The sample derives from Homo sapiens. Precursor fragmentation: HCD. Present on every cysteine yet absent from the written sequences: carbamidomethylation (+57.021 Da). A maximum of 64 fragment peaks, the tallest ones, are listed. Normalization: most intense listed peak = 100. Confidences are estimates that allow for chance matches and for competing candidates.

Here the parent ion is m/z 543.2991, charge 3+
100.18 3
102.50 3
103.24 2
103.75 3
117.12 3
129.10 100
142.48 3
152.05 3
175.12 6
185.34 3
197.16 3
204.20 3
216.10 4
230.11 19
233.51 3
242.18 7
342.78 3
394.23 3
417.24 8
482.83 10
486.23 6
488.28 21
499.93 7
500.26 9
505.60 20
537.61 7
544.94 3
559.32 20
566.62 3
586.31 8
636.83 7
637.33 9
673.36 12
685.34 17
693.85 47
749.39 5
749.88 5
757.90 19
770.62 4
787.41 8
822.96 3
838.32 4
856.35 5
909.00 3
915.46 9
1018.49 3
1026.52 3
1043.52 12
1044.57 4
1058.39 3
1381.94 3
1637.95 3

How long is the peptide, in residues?
Number of residues: 14.

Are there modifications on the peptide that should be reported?
The answer is no.

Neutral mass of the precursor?
1626.875 Da, the result of (m/z minus 1.00728) times 3.

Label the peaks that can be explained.
y1+ +R (175.12), y3+ +LE (417.24), y4+ +A (488.28), y5+ +A (559.32), y6+ +N (673.36), y7+ +N (787.41), y8+ +Q (915.46), y9+ +Q (1043.52), y10++ +K (586.31), y11++ +T (636.83), y12++ +N (693.85), y13++ +K (757.90), y13+++ (505.60), b2+ +IK (242.18), y12-NH3++ (685.34), y13-NH3++ (749.39), y11++ iso1 (637.33)

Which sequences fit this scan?
IKNTKQQNNAALER
Estimated confidence: 99%